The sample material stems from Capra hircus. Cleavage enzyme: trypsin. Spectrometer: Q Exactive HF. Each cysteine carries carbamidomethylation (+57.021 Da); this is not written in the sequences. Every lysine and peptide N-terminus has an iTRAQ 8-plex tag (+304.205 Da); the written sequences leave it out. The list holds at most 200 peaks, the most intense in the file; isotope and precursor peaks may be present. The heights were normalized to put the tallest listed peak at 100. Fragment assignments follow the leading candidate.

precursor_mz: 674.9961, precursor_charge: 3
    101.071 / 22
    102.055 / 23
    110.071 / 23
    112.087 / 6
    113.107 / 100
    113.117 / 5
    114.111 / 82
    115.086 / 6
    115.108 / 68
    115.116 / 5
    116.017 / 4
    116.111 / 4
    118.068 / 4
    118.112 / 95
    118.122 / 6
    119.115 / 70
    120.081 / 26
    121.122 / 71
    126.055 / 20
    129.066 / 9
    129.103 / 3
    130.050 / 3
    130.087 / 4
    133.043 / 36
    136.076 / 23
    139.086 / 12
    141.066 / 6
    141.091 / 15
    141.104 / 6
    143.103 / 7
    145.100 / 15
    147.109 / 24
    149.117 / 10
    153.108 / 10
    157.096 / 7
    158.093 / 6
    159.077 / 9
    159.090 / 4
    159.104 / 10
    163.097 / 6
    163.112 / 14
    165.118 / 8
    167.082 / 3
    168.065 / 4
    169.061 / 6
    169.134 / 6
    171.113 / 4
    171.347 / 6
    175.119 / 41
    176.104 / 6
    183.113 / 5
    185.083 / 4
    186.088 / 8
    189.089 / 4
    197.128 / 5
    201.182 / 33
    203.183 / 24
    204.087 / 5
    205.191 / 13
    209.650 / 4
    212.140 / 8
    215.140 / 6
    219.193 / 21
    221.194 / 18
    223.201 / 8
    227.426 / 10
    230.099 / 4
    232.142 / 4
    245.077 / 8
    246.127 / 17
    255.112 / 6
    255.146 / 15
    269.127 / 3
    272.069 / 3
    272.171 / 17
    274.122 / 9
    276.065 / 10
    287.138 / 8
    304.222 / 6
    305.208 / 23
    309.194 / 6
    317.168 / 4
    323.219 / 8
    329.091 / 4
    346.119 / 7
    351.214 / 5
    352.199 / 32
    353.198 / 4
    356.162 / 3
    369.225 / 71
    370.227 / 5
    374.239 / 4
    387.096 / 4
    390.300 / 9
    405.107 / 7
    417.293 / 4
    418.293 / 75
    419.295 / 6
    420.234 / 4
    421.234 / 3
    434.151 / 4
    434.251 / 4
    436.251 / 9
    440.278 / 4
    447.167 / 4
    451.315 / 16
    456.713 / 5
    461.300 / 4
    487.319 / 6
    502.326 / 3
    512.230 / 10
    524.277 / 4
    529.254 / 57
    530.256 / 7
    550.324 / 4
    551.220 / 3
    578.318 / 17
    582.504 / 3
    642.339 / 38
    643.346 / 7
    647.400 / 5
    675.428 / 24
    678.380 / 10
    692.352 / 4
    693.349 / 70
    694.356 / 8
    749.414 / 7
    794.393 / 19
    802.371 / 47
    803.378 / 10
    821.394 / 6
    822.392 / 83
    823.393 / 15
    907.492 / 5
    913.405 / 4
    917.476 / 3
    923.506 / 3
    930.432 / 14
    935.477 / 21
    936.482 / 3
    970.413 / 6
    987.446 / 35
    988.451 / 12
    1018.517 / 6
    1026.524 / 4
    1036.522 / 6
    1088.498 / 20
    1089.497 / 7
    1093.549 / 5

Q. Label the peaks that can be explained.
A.
  113.107 tag reporter
  118.112 tag reporter
  822.392 b4
  114.111 tag reporter
  418.293 b1
  121.122 tag reporter
  369.225 y3
  693.349 b3
  119.115 tag reporter
  115.108 tag reporter
  529.254 y4
  802.371 y6
  175.119 y1
  642.339 y5
  133.043 immonium C(cam)
  987.446 y8
  352.199 y3-NH3
  102.055 immonium E
  101.071 immonium Q
  935.477 b5
  1088.498 y9
  578.318 b2
  272.171 y2
  246.127 int CI-CO
  823.393 b4 M+1
  255.146 y2-NH3
  930.432 y7
  988.451 y8 M+1
  803.378 y6 M+1
  512.230 y4-NH3
  276.065 int CD
  274.122 int CI
  390.300 a1
  159.077 int TG
  186.088 int GQ
  245.077 int DE
  694.356 b3 M+1
  530.256 y4 M+1
  1089.497 y9 M+1
  643.346 y5 M+1
  346.119 int GQC
  405.107 int CDE
  215.140 int LT
  141.066 int TG-H2O
  158.093 y1-NH3
  1018.517 b6-H2O
  1036.522 b6
  970.413 y8-NH3
  112.087 immonium R-NH3
  118.122 tag reporter
  419.295 b1 M+1
  370.227 y3 M+1
  197.128 int LT-H2O
  113.117 tag reporter
  351.214 y3-H2O
  115.116 tag reporter
  1093.549 b7
  387.096 int CDE-H2O
  447.167 int TGQC
  116.111 tag reporter
  913.405 y7-NH3
  550.324 a2
  434.151 int CIC
  936.482 b5 M+1
  917.476 b5-H2O

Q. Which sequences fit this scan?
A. LCDELTGQCICPPR - 0.99

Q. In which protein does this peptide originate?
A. Laminin subunit alpha-5 (A0A8C2PAL0), residues 1441 to 1454 (not unique: other genes encoding it, 1).